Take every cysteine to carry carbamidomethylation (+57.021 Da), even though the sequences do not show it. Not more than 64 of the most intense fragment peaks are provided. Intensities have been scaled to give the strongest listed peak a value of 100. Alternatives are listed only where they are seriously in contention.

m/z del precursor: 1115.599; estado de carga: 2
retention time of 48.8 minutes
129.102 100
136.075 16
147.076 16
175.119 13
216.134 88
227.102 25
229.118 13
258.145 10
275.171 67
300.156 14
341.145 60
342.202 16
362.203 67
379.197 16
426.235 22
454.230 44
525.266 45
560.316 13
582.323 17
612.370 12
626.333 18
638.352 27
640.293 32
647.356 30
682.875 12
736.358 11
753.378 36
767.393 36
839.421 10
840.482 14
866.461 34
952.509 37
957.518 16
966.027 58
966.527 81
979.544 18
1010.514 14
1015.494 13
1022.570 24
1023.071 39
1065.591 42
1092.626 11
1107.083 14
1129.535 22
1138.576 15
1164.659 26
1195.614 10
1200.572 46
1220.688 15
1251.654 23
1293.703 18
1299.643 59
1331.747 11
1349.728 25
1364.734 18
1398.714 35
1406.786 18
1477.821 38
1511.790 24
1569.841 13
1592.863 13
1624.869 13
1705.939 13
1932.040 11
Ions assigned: 147.076 (y1 +Q), 275.171 (y2 +K), 362.203 (y3 +S), 525.266 (y4 +Y), 638.352 (y5 +L), 767.393 (y6 +E), 866.461 (y7 +V), 979.544 (y8 +I), 1092.626 (y9 +L), 1220.688 (y10 +Q), 1349.728 (y11 +E), 1477.821 (y12 +K), 966.027 (y16(2+)), 1022.570 (y17(2+) +I), 300.156 (b3 +ADI), 640.293 (b6 +PEN), 753.378 (b7 +I), 1010.514 (b9 +KE), 1138.576 (b10 +Q), 1251.654 (b11 +L), 626.333 (b11(2+)), 1364.734 (b12 +I), 682.875 (b12(2+)), 1592.863 (b14 +VE), 1705.939 (b15 +L), 258.145 (y2-NH3), 957.518 (y16-NH3(2+)), 379.197 (b4-H2O), 736.358 (b7-NH3), 1107.083 (parent-NH3(2+)), 216.134 (int SK), 227.102 (int PE), 229.118 (int DI), 341.145 (int PEN), 342.202 (int IVE), 454.230 (int IPEN), 582.323 (int PENIK), 136.075 (Imm-Y), 966.527 (y16(2+)+i), 1023.071 (y17(2+)+i)
ID: ADIPENIKEQLIVELYSKQ [99%]
PTMs: none
Elemental formula: C100H164N24O33
Intensity explained: 65%
Bonds covered: 15 of 18
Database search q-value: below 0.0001
Species: Prevotella intermedia
Residues the ladder does not order: A1-D2, P4-N6

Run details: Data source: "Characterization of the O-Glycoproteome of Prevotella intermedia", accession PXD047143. Organism of origin: Prevotella intermedia ATCC 25611 = DSM 20706. Experimental condition: strain: ATCC 25611. Proteolytic enzyme: trypsin. Analysis was carried out on Orbitrap Fusion Lumos.